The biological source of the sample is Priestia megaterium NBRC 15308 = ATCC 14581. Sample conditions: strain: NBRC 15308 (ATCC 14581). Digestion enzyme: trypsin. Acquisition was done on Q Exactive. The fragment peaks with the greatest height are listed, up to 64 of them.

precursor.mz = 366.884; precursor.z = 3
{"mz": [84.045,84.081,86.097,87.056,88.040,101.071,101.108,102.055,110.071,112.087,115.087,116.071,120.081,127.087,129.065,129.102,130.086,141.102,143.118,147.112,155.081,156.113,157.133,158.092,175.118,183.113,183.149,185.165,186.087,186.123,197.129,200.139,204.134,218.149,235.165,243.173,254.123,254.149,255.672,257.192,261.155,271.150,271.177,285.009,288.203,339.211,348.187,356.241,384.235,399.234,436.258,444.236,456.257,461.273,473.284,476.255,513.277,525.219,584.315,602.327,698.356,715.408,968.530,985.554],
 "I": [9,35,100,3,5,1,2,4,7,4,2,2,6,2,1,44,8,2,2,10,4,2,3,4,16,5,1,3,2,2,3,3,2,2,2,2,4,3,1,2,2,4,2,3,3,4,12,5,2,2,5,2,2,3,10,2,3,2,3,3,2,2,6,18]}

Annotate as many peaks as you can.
{"y1 +R": 175.118, "y2 +I": 288.203, "y4 +GQ": 473.284, "y5 +E": 602.327, "y6 +I": 715.408, "y7^2 +R": 436.258, "y8 +N": 985.554, "b3 +LNR": 384.235, "y1-17": 158.092, "y2-17": 271.177, "y3-17": 399.234, "y4-17": 456.257, "y5-18": 584.315, "y8-17": 968.530, "a2": 200.139, "a3": 356.241, "internal-GQ": 186.087, "internal-NR": 271.150, "internal-NRIE": 513.277, "E-18 immonium": 84.045, "L/I immonium": 86.097, "N immonium": 87.056, "Q immonium": 101.071, "E immonium": 102.055, "R-17 immonium": 112.087}

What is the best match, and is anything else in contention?
LNRIEGQIR
Confidence: 99%
Alternative assignments: -

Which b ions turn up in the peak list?
b3.

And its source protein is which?
Metal-sensitive transcriptional repressor family protein (BG04_4235, A0A0B6ANJ5), residues 36 to 44.

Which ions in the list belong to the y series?
y1, y2, y4, y5, y6, y7 and y8.

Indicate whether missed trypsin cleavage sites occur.
1; cleavage was missed after R3.